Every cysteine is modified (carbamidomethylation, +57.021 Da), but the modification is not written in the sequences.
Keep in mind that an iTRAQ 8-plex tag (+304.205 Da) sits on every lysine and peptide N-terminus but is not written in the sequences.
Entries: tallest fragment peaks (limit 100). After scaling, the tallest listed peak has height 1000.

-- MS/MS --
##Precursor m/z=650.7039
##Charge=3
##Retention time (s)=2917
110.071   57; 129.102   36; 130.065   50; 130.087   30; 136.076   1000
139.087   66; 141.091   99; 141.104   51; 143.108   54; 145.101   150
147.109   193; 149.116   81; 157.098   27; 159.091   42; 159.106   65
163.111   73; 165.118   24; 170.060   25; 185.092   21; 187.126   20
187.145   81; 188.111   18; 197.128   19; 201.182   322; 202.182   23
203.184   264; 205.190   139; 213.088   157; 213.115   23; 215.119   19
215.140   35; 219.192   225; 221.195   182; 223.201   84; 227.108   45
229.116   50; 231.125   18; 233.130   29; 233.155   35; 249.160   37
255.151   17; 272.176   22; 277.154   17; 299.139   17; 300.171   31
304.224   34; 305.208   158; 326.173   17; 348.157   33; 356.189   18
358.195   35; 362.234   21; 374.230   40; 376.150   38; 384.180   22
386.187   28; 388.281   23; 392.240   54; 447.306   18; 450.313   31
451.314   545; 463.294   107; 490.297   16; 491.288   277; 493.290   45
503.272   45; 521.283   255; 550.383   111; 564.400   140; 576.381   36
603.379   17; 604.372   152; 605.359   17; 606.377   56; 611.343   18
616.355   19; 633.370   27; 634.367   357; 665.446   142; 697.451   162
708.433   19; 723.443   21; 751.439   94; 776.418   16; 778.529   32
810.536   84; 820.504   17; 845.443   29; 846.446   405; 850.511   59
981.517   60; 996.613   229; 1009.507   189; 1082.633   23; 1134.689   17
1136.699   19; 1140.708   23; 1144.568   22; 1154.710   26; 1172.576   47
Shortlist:
1. SELPDYYLTIK, very high
Molecular formula: C77[13C]14H144N18[15N]2O26 | Calculated mass: 1949.0971 Da | Explained intensity: 42% | Bond coverage: 9 of 10 | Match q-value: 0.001 | Neutral mass: 1949.090 Da
Annotation: {"y1": 451.314, "y2": 564.400, "y3": 665.446, "y4": 778.529, "b1": 392.240, "b2": 521.283, "b3": 634.367, "b5": 846.446, "b6": 1009.507, "b7": 1172.576, "b2-H2O": 503.272, "b3-H2O": 616.355, "a2": 493.290, "a3": 606.377, "a6": 981.517, "a7": 1144.568, "int. PDY": 376.150, "immonium Y": 136.076, "tag ion": 305.208}

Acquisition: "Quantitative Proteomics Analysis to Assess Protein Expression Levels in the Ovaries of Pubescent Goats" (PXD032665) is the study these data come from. The biological source of the sample is Capra hircus. Experimental condition: strain: Anhui white goat; material: ovary; itraq mix: prepubertal and pubertal ovaries. Cleavage enzyme: trypsin. Measured on Q Exactive HF.